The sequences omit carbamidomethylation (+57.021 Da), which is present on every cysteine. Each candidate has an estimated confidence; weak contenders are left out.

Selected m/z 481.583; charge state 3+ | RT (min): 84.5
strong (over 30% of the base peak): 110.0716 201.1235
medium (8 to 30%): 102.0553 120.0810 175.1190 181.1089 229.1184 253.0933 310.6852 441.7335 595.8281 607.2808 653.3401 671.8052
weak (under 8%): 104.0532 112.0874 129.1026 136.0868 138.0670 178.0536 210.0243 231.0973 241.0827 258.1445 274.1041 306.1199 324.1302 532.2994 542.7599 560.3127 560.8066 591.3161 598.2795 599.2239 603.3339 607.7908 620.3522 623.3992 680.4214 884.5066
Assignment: HDASMGFGPVRLR
Certainty: 90%
Mods: none
Calculated mass: 1441.7249 Da
Share of listed intensity explained: 59%
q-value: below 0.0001
Protein: Uncharacterized protein (LtaPh_2710600, A0A640KKI3)
Position in protein: 163-175
Organism: Leishmania tarentolae
Precursor neutral mass: 1441.727 Da
Identified fragments: 104.0532 [M immonium]; 110.0716 [H immonium]; 112.0874 [R-NH3 immonium]; 120.0810 [F immonium]; 175.1190 [y1]; 253.0933 [b2]; 274.1041 [DAS internal]; 306.1199 [b3-H2O]; 324.1302 [b3]; 560.3127 [y10 2+]; 595.8281 [y11 2+]; 599.2239 [b6]; 623.3992 [y5-NH3]; 653.3401 [y12 2+]; 680.4214 [y6-NH3]; 884.5066 [y8-NH3]

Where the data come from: The study covers Leishmania tarentolae and Trypanosoma cruzi cruzi. Protein digestion was performed with trypsin. MS2 spectra: HCD, acquired on Q Exactive.